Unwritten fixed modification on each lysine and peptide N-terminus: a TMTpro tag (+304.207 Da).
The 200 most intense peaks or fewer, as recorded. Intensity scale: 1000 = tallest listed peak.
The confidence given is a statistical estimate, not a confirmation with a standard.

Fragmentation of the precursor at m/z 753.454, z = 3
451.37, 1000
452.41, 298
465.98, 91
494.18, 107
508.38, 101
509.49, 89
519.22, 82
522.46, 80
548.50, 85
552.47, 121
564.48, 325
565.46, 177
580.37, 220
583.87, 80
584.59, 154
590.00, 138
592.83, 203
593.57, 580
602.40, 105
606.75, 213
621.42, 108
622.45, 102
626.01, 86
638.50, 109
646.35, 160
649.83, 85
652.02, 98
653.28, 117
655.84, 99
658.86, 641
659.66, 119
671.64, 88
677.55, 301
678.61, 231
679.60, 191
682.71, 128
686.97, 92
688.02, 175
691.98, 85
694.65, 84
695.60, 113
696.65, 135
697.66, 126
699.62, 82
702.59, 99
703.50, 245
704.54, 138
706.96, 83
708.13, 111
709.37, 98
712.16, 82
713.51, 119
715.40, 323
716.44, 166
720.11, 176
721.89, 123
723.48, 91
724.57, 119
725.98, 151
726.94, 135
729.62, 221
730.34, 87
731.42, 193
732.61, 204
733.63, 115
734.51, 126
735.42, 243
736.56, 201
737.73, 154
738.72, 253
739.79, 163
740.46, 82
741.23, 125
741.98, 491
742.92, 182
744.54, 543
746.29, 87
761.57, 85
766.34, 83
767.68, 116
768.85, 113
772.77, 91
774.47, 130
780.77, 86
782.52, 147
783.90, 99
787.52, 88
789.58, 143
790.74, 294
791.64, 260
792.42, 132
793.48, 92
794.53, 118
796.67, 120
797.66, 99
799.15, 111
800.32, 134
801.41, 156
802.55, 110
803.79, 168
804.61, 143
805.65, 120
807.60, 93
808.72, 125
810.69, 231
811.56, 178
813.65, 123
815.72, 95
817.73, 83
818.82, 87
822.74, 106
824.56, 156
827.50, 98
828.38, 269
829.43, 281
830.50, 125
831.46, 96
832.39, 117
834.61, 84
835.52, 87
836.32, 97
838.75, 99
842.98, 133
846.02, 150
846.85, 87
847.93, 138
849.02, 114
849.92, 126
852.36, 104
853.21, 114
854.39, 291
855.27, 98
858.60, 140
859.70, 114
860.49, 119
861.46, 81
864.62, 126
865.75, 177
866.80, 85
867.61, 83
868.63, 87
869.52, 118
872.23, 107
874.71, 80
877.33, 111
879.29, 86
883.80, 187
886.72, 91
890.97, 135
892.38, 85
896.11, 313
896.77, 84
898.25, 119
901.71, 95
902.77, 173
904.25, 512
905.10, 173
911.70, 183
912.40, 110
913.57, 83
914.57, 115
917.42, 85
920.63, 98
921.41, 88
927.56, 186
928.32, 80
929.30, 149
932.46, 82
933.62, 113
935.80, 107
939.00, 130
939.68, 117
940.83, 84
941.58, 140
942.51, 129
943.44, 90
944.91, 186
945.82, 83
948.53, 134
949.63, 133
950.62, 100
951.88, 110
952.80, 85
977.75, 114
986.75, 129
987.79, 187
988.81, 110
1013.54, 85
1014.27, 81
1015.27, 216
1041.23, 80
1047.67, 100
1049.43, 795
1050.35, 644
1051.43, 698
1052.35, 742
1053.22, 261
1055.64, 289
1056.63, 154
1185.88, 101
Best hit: FWYFVSQLKK, probability 90%
Modified residues: only the fixed ones
Elemental formula: C93[13C]21H171N17[15N]6O23
Cleavages seen: 4 of 9
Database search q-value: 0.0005
Observed mass: 2257.340 Da
Residues whose order the peaks leave open: W2-Y3, V5-K9
What each peak is: y1 at 451.37; b3 at 801.41; y9^2 at 904.25; b4 at 948.53

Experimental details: Derived from Homo sapiens. Conditions of this sample: strain: HEK293T; material: cultured cells; extract: AHA-labelled newly synthesized proteins, streptavidin enrichment. Proteins were proteolysed with trypsin. Data were collected with CID fragmentation on Orbitrap Fusion Lumos. Fragments were measured at unit resolution, so match them within 0.5 m/z.